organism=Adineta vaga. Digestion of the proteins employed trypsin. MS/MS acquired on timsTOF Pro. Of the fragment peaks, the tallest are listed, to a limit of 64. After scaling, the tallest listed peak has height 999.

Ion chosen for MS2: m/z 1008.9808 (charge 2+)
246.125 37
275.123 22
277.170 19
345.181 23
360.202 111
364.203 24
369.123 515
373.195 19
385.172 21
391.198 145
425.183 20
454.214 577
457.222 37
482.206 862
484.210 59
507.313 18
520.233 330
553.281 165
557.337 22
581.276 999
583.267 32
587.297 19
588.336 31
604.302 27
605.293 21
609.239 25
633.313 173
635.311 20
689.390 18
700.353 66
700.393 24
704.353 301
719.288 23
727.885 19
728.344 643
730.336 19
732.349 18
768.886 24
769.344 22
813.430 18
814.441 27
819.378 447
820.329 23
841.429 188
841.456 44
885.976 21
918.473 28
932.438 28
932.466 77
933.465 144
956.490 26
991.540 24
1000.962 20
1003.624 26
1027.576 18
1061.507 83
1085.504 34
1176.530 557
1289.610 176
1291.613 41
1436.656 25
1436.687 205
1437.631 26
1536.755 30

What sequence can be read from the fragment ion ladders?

The uncharged mass of the precursor at m/z 1008.9808 (2+) is 2015.947 Da.

y ladder (C-terminus first), start = water + proton (19.018):
y? 360.202: +341.184 = unidentified residues
y? 520.233: +160.031 = C(+57.02)
y? 633.313: +113.080 = L/I
y? 704.353: +71.040 = A
y? 819.378: +115.025 = D
y? 932.466: +113.088 = L/I
y? 1061.507: +129.041 = E
y? 1176.530: +115.023 = D
y? 1289.610: +113.080 = L/I
y? 1436.687: +147.077 = F
End of the y ladder to MH+: 580.27 = unidentified residues

Starting from a proton (1.007), the b series reads from the N-terminus:
b? 369.123: +368.116 = unidentified residues
b? 482.206: +113.083 = L/I
b? 581.276: +99.070 = V
b? 728.344: +147.068 = F
b? 841.429: +113.085 = L/I
b? 1085.504: +244.075 = a gap (could be D + E, or M(+15.99) + P, in either order)

Together the steps give {368.116}LVFLDELDALC(+57.02){341.184}, with each open stretch written as its mass. I and L are not distinguished.

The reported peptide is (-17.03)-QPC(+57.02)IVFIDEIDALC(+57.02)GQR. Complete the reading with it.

368.116: (-17.03)-QPC(+57.02), 368.115 by calculation
341.184: GQR, 341.181 by calculation
Total: 2015.944 Da calculated, 2015.947 Da from the precursor.

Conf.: 99%
Ion assignments:
b5	581.276
b4	482.206
b6	728.344
a4	454.214
y10	1176.530
b3	369.123
y7	819.378
y4	520.233
y6	704.353
y12	1436.687
b7	841.429
y11	1289.610
y5	633.313
a5	553.281
y3	360.202
y9	1061.507
y8	932.466
a6	700.353
b9	1085.504
a7	813.430